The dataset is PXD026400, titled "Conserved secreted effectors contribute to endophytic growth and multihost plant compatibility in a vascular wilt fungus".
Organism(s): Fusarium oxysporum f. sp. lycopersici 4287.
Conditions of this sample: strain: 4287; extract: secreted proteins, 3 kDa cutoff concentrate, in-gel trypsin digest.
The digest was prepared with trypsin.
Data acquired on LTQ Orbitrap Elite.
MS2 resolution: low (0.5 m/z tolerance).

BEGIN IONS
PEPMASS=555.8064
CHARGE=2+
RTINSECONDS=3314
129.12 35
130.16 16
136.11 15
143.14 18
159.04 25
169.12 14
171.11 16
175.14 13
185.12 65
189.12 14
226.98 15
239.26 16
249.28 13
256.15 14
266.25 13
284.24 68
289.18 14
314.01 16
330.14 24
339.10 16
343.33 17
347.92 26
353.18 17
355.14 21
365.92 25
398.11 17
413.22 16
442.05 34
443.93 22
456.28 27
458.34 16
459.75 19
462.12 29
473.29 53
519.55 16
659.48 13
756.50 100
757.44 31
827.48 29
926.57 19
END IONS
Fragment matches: y1 = 175.14 | y2 = 289.18 | y4 = 473.29 | y5 = 659.48 | y5++ = 330.14 | y6 = 756.50 | y7 = 827.48 | y8 = 926.57 | b2 = 185.12 | b3 = 284.24 | b4 = 355.14 | y4-NH3 = 456.28 | b3-H2O = 266.25 | a3 = 256.15 | imm(W) = 159.04 | y6 13C = 757.44
Possible identities:
* LAVAPWPSNR [0.99]
Calculated mass: 1109.5982 Da
Error: +0.1 ppm
Bonds covered: 7 of 9
Organism: Fusarium oxysporum
Stretches of unproven order: L1-A2, P7-S8